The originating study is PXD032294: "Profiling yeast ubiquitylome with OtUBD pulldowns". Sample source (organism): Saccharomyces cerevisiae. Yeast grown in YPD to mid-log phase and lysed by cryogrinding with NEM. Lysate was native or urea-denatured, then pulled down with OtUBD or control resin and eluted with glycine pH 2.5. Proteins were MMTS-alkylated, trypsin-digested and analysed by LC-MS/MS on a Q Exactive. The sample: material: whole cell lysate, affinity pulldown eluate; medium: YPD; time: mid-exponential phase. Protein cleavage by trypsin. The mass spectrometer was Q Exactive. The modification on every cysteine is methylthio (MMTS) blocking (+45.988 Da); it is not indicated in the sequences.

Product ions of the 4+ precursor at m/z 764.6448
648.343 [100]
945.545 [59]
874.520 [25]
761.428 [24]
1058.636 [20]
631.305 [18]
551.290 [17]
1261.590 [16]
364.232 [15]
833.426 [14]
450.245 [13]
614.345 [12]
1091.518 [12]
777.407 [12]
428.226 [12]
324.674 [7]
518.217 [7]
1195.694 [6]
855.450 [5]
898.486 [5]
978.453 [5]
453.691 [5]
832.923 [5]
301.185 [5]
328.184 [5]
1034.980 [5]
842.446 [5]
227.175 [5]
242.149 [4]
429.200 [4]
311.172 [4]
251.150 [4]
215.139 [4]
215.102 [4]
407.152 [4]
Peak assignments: 450.245 (y4+) | 551.290 (y5+ +T) | 648.343 (y6+ +P) | 324.674 (y6++) | 761.428 (y7+ +L) | 874.520 (y8+ +L) | 945.545 (y9+ +A) | 1058.636 (y10+ +L) | 1195.694 (y11+ +H) | 777.407 (y14++ +GWD) | 227.175 (b2+ +LI) | 364.232 (b3+ +H) | 328.184 (b6++ +GPH) | 855.450 (b8+ +AE) | 428.226 (b8++) | 1261.590 (b11+ +YNE) | 631.305 (b11++) | 1091.518 (b19++) | 832.923 (y15-NH3++) | 242.149 (internal-IQ) | 251.150 (internal-IH) | 407.152 (internal-EYN) | 429.200 (internal-HGPH)
Sequences that fit:
1) LIHGPHAEYNEIQGWDHLALLPTFGAR 0.99
PTMs: none
Molecular formula: C141H207N39O38
Theoretical neutral mass: 3054.5464 Da
Precursor error: +1.2 ppm
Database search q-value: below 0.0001
Source protein: Pyruvate decarboxylase isozyme 2 (PDC5, P16467)
Location: 479-505